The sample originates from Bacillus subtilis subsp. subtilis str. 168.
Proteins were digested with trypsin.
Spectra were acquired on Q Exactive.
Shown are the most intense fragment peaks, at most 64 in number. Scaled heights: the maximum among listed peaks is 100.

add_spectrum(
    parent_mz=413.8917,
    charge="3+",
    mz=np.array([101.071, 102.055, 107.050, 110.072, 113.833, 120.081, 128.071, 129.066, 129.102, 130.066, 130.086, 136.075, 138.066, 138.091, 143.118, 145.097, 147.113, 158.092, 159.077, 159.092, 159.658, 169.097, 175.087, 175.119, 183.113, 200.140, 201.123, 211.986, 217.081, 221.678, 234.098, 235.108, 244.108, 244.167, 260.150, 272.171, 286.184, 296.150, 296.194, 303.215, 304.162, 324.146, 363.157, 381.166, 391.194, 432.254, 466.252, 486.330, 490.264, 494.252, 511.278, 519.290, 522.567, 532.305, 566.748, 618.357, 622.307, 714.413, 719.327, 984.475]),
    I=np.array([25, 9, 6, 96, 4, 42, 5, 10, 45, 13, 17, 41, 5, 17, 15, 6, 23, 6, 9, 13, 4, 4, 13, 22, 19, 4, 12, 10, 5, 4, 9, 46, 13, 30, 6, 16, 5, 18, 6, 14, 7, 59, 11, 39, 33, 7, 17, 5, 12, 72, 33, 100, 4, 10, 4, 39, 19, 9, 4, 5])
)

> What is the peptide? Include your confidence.
1. HWGLQVSERK | 99%

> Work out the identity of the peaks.
| m/z | ion |
|---|---|
| 147.11 | y(1) |
| 303.22 | y(2) |
| 432.25 | y(3) |
| 519.29 | y(4) |
| 260.15 | y(4)^2+ |
| 618.36 | y(5) |
| 324.15 | b(2) |
| 381.17 | b(3) |
| 494.25 | b(4) |
| 622.31 | b(5) |
| 129.10 | y(1)-18 |
| 130.09 | y(1)-17 |
| 286.18 | y(2)-17 |
| 363.16 | b(3)-18 |
| 296.15 | a(2) |
| 217.08 | int. SE |
| 244.11 | int. WG |
| 101.07 | immonium Q |
| 102.06 | immonium E |
| 110.07 | immonium H |
| 159.09 | immonium W |